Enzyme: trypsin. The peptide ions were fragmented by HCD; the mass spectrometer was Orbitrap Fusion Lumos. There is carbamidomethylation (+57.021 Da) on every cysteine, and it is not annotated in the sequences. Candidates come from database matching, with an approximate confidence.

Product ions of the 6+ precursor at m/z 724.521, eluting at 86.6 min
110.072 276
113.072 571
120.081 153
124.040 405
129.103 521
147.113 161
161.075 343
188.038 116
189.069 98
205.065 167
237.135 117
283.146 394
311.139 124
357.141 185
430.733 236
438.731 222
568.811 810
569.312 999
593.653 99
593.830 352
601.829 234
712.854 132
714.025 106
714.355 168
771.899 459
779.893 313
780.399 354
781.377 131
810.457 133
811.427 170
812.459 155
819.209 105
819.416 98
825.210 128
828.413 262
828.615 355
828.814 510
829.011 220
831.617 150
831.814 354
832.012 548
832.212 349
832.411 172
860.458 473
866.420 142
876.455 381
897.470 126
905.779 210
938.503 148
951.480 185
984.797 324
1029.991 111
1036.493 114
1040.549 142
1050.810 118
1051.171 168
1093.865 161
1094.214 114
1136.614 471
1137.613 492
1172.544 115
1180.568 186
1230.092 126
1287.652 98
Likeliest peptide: GM(+15.99)SAQTHGLLGQFFHPFDFQVSDVHPGSDPTKPDATMVVK (toss-up)
Measured neutral mass: 4341.082 Da
Fragment ions:
y1-H2O: 129.10
y8: 860.46
y15++: 771.90
y11++: 593.83
H immonium: 110.07
y8++: 430.73
b2: 205.07
y1: 147.11
F immonium: 120.08